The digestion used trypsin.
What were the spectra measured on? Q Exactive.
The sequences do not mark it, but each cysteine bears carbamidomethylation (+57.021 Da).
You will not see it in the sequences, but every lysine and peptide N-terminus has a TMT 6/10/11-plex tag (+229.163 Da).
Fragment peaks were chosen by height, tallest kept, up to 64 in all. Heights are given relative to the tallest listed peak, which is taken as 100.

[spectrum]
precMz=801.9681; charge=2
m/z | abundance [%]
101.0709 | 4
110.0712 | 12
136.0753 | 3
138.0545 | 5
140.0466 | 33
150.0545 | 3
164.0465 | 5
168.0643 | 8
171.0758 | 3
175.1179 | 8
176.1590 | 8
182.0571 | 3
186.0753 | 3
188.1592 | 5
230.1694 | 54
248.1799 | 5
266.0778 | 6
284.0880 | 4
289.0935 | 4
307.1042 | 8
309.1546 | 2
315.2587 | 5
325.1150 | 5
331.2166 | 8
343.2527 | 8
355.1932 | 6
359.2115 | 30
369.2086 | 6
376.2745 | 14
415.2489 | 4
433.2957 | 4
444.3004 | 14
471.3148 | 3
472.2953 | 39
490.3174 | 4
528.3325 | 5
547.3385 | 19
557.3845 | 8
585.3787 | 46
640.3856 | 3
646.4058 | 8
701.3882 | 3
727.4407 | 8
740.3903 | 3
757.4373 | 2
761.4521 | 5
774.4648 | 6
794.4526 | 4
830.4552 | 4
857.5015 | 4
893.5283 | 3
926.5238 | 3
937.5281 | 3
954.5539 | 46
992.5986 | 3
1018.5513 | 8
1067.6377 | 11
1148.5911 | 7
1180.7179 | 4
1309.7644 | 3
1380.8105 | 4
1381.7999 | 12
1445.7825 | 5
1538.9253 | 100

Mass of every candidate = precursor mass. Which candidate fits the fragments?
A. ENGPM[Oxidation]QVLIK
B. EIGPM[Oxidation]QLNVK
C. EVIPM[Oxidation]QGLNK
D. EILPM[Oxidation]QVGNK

Which one? D, EILPM[Oxidation]QVGNK.

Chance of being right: 0.99
Peak annotations:
* 101.07 = immonium Q
* 230.17 = intact tag
* 331.22 = a1
* 359.21 = b1
* 376.27 = y1
* 444.30 = a2
* 472.30 = b2
* 490.32 = y2
* 547.34 = y3
* 557.38 = a3
* 585.38 = b3
* 646.41 = y4
* 757.44 = y5-NH3
* 774.46 = y5
* 857.50 = y6-CH4SO
* 893.53 = b6-CH4SO
* 954.55 = y7-CH4SO
* 992.60 = b7-CH4SO
* 1018.55 = y7
* 1067.64 = y8-CH4SO
* 1180.72 = y9-CH4SO